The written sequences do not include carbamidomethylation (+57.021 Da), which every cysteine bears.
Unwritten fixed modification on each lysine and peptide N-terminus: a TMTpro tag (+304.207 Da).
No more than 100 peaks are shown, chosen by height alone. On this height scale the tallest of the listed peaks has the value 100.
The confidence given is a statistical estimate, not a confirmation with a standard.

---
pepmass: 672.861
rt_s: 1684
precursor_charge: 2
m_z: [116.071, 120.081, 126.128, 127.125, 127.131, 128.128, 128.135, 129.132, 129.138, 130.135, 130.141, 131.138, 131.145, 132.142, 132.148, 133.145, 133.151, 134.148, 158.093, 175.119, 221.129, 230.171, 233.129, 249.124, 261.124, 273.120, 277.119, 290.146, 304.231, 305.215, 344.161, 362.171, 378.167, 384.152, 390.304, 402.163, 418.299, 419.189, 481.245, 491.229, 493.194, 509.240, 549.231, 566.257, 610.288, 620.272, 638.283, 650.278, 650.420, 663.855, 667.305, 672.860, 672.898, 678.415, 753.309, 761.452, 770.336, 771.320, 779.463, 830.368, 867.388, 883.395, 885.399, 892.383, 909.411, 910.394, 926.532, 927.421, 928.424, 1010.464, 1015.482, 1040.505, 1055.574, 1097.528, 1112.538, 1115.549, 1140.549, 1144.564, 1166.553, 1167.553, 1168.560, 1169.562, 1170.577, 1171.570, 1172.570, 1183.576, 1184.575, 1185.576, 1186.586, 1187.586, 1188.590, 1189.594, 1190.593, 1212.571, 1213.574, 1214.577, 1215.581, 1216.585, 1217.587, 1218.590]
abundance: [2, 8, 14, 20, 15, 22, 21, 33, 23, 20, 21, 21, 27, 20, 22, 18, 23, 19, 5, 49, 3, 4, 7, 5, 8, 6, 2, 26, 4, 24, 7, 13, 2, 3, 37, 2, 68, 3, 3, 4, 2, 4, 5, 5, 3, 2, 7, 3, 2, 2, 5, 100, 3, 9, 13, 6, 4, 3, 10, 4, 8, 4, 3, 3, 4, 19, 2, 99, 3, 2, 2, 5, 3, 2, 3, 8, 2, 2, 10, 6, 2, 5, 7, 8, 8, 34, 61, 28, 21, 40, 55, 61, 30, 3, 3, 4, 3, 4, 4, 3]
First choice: IPYTFEDR (confidence 99%)
Calculated monoisotopic mass: 1343.7046 Da | Intensity explained: 66% | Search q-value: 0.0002 | Species: Mus musculus | Specificity: one end was not made by the enzyme | Order taken from the database: none
Annotated peaks:
672.860 parent^2+
927.421 y7
418.299 b1
175.119 y1
390.304 a1
129.132 tag reporter
131.145 tag reporter
290.146 y2
305.215 cleaved tag
133.151 tag reporter
129.138 tag reporter
132.148 tag reporter
128.128 tag reporter
131.138 tag reporter
128.135 tag reporter
130.141 tag reporter
132.142 tag reporter
130.135 tag reporter
127.125 tag reporter
134.148 tag reporter
910.394 y7-17
133.145 tag reporter
127.131 tag reporter
126.128 tag reporter
753.309 int(PYTFED)
362.171 int(PYT)
779.463 b4
678.415 b3
120.081 imm(F)
261.124 int(PY)
638.283 int(PYTFE)
344.161 int(PYT-18)
233.129 int(PY-28)
273.120 y2-17
761.452 b4-18
667.305 y5
158.093 y1-17
566.257 y4
549.231 y4-17
249.124 int(TF)
830.368 y6
909.411 y7-18
509.240 int(PYTF)
221.129 int(TF-28)
650.278 y5-17
1055.574 b6
419.189 y3
928.424 y7 iso1
378.167 int(TFE)
663.855 parent-18^2+
402.163 y3-17
926.532 b5
650.420 a3
493.194 int(TFED)
277.119 int(FE)

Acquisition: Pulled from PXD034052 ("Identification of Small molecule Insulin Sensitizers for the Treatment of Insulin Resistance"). The sample under study is from Mus musculus. Sample conditions: multiplex: pooled TMTpro-16plex channels of mixed experimental conditions. Digestion protease: trypsin. The peptide ions were fragmented by HCD; the mass spectrometer was Orbitrap Eclipse.